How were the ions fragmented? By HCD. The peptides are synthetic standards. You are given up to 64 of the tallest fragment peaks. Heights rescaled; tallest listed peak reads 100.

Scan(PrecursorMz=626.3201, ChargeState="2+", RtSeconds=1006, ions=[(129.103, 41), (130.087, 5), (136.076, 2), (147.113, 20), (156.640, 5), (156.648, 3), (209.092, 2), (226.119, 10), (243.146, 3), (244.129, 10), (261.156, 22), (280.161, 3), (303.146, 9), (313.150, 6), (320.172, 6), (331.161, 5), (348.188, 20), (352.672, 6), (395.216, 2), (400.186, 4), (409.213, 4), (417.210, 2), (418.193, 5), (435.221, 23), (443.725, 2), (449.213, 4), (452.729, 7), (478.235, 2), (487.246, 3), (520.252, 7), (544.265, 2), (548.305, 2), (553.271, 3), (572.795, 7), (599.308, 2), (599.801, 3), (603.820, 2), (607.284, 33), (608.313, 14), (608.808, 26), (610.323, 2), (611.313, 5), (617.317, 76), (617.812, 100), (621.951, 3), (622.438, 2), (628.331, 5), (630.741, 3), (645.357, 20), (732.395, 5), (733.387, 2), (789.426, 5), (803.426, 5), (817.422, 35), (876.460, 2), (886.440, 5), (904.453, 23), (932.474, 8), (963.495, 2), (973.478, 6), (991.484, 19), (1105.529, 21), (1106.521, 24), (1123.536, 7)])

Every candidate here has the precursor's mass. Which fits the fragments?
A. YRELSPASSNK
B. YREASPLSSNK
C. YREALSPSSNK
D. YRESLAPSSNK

Candidate B.

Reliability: 99%
What each peak is: y1+ +K = 147.113, y2+ +N = 261.156, y3+ +S = 348.188, y4+ +S = 435.221, y5+ +L = 548.305, y6+ +P = 645.357, y7+ +S = 732.395, y8+ +A = 803.426, y9+ +E = 932.474, b2+ +YR = 320.172, b3+ +E = 449.213, b4+ +A = 520.252, b5+ +S = 607.284, b6++ +P = 352.672, b7+ +L = 817.422, b7++ = 409.213, b8+ +S = 904.453, b8++ = 452.729, b9+ +S = 991.484, b10+ +N = 1105.529, b10++ = 553.271, y1-H2O+ = 129.103, y1-NH3+ = 130.087, y2-H2O+ = 243.146, y2-NH3+ = 244.129, y3-NH3+ = 331.161, y4-H2O+ = 417.210, y4-NH3+ = 418.193, y6-NH3+ = 628.331, b2-NH3+ = 303.146, b8-H2O+ = 886.440, b8-H2O++ = 443.725, b9-H2O+ = 973.478, b9-H2O++ = 487.246, b10-H2O++ = 544.265, a7+ = 789.426, a8+ = 876.460, a9+ = 963.495, precursor-H2O++ = 617.317, precursor-NH3++ = 617.812, Y immonium = 136.076